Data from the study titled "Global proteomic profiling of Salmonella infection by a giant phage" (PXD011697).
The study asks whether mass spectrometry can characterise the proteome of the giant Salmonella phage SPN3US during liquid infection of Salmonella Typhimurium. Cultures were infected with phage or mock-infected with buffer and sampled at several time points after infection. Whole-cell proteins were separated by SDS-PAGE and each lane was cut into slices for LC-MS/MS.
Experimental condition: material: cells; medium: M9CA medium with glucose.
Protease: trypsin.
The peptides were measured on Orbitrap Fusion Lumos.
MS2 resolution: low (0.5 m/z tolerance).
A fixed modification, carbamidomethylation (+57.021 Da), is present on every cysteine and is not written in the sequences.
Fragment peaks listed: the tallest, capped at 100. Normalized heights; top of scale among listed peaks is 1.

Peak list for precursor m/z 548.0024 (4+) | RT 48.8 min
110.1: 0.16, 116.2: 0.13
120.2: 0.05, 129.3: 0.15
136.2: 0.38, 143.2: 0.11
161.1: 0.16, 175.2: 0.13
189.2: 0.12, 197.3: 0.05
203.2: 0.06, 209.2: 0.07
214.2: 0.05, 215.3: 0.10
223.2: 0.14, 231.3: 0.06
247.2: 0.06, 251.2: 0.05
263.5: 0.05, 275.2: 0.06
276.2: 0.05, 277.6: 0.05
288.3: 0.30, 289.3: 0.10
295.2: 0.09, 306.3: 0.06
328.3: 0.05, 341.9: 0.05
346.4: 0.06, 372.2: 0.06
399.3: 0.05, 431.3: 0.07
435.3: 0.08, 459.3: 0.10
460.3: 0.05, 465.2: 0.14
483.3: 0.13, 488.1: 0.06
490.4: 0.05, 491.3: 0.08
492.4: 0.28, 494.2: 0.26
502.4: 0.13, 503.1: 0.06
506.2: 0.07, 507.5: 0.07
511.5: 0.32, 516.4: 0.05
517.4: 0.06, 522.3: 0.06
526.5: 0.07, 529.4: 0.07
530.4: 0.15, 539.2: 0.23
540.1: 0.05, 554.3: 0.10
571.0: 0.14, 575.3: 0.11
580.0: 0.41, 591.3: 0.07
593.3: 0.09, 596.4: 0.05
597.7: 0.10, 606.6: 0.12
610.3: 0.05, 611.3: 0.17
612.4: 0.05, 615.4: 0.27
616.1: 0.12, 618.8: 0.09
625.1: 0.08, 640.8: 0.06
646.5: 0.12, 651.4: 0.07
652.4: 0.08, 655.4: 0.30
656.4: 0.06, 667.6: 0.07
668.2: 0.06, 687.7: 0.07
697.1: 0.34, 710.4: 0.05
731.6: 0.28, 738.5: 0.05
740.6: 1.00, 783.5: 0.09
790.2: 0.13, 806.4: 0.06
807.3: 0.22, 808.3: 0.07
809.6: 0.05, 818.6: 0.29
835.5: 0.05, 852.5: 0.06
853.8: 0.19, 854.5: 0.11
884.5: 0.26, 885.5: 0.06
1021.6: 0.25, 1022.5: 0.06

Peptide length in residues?
The peptide is 19 residues long.

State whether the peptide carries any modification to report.
Yes, the peptide bears oxidation on M3 and oxidation on M4.

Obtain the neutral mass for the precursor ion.
The neutral mass is 2187.980 Da, from (m/z − 1.00728) × 4.

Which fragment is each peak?
imm(H) at 110.1; imm(F) at 120.2; imm(Y) at 136.2; a2 at 161.1; y1 at 175.2; b2 at 189.2; y2 at 288.3; y3 at 435.3; b4-H2O or y11^3+ at 465.2; b4 at 483.3; y4 at 492.4; y12^3+ at 494.2; y8^2+ at 511.5; b10^2+ at 516.4; b5 at 554.3; y9-H2O^2+ at 571.0; y9^2+ at 580.0; b6-H2O at 593.3; b6 at 611.3; b6 M+1 at 612.4; y10^2+ at 615.4; y5 at 655.4; y5 M+1 at 656.4; y11^2+ at 697.1; b7 at 710.4; y12-H2O^2+ at 731.6; y12^2+ at 740.6; y6 at 783.5; y13^2+ at 790.2; y14^2+ at 818.6; y7 at 884.5; y7 M+1 at 885.5; y8 at 1021.6; y8 M+1 at 1022.5

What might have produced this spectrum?
STM(+15.99)M(+15.99)AGVSYAHHTQYGFLR, probability 0.99

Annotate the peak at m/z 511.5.
m/z 511.5 represents y8^2+, namely the last 8 residues (HTQYGFLR), charge 2+.